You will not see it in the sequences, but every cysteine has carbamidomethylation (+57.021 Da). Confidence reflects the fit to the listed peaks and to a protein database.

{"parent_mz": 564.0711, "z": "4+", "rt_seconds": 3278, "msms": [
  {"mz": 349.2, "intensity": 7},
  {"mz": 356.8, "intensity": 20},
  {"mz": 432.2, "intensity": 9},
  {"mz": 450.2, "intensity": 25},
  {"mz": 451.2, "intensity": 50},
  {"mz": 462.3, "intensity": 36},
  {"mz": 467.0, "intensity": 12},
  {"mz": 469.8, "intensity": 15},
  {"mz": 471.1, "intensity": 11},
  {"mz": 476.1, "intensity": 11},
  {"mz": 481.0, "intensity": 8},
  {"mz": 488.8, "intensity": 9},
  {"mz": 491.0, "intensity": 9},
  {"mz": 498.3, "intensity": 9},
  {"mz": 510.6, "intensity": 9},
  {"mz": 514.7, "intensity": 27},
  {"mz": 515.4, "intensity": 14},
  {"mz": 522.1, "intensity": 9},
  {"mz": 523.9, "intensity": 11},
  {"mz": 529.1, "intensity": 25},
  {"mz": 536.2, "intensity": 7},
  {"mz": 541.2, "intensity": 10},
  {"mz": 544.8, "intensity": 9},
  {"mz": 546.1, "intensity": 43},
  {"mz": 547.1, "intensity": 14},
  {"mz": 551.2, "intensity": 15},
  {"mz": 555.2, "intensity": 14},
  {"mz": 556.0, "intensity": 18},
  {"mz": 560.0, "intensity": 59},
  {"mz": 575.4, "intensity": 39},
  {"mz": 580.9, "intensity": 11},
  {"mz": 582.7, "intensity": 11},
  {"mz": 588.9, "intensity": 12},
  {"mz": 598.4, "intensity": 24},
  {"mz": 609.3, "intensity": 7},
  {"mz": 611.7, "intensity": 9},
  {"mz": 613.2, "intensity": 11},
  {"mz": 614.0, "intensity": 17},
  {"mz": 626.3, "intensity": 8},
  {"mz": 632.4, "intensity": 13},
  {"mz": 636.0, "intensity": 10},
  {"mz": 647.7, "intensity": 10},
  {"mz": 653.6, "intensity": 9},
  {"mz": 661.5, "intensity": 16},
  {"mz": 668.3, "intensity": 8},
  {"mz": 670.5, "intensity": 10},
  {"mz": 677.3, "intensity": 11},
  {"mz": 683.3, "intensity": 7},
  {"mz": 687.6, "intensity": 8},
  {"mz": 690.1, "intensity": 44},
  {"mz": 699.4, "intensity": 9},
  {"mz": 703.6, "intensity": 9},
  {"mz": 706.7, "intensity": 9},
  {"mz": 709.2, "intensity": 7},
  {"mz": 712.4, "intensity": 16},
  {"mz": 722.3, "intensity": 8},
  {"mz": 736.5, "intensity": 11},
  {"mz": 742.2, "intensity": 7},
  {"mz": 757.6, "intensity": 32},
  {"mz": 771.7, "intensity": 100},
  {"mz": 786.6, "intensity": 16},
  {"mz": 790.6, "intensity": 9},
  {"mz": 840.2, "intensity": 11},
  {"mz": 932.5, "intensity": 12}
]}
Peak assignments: 349.2 [y3]; 462.3 [y4]; 467.0 [y8++]; 575.4 [y5]; 661.5 [b11++]; 690.1 [b12++]; 712.4 [y6]; 771.7 [b13++]; 840.2 [b14++]; 932.5 [y8]
First choice: RVQRFVLEPPVGYHLISSR
Confidence: firm
Monoisotopic mass: 2252.2542 Da | Share of listed intensity explained: 27% | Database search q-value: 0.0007 | Species: Pogona vitticeps | Precursor neutral mass: 2252.255 Da

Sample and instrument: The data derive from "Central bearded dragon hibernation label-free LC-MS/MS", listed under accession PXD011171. The sample was prepared from Pogona vitticeps. Proteins were subjected to digestion with trypsin. What were the spectra measured on? Orbitrap Fusion Lumos. Expect fragment mass errors of up to 0.5 m/z.